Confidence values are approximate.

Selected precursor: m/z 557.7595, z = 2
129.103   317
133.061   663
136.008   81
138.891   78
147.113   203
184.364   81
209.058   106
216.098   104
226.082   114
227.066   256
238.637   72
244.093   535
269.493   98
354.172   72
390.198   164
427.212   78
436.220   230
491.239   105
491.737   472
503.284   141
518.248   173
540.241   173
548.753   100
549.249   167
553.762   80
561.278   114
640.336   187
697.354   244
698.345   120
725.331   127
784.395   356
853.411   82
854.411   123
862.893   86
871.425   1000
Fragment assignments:
ion	m/z
y1	147.113
y3	390.198
y4	503.284
y5	640.336
y6	697.354
y7	784.395
y8	871.425
y8²⁺	436.220
b2	244.093
b7	725.331
y1-H2O	129.103
y8-H2O	853.411
y8-NH3	854.411
y8-H2O²⁺	427.212
y9-H2O²⁺	491.239
y9-NH3²⁺	491.737
b2-H2O	226.082
b2-NH3	227.066
a2	216.098
precursor-H2O²⁺	548.753
precursor-NH3²⁺	549.249
Proposed peptide: DQSSGHLNEK
Estimated probability: 0.99
Modified residues: none
Elemental formula: C44H71N15O19
Theoretical neutral mass: 1113.5051 Da
Precursor error: -0.6 ppm
Backbone bonds with an ion: 7 of 9
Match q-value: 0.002
Precursor neutral mass: 1113.504 Da
Order taken from the database: D1-Q2, N8-E9

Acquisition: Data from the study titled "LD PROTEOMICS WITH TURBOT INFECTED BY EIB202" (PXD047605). The sample material stems from Scophthalmus maximus. Sample details: material: liver lipid droplets; time: 48 hours post-injection; treatment: PBS injection (control). Digestion was done with trypsin. These are HCD spectra acquired on Q Exactive HF.